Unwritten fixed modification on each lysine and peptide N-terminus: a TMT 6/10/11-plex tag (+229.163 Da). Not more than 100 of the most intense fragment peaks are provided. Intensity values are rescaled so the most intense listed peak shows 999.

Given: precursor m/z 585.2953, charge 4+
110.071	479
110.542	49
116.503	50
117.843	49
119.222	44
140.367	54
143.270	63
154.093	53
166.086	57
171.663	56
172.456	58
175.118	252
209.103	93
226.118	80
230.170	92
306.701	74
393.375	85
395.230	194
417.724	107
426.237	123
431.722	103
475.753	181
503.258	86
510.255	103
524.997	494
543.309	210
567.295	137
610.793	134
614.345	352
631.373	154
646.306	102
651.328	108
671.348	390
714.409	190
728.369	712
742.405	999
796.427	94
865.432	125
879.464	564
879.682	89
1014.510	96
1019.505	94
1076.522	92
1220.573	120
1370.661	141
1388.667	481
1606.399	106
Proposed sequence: AQGGAQHAPAGSGPGHGPAGAAER
Chance of being right: 0.99
Elemental formula: C94[13C]4H153N34[15N]O32
Calculated monoisotopic mass: 2337.1525 Da
Precursor mass error: -0.2 ppm
Matched intensity: 73%
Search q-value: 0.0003
Measured neutral mass: 2337.152 Da
Order taken from the database: A1-G4, G11-S12, P14-G15, P18-A19, G20-E23
Peak assignments: 742.405 is b_6; 728.369 is y_8; 879.464 is b_7; 1388.667 is y_16; 110.071 is imm(H); 671.348 is y_7; 614.345 is b_5; 175.118 is y_1; 543.309 is b_4; 714.409 is a_6; 475.753 is b_8++; 1370.661 is y_16-H2O; 610.793 is y_14++; 865.432 is y_9; 1220.573 is y_14; 651.328 is b_13-H2O++; 510.255 is y_11++; 431.722 is b_7-NH3++; 646.306 is y_15++; 1019.505 is y_11; 209.103 is internal HA; 1076.522 is y_12; 230.170 is cleaved tag; 503.258 is y_5; 226.118 is internal PAG

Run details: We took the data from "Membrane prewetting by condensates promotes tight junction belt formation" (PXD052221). The sample derives from Canis lupus familiaris. Sample conditions: strain: MDCK-II. Proteolysis was carried out with trypsin. Acquired on Orbitrap Fusion Lumos.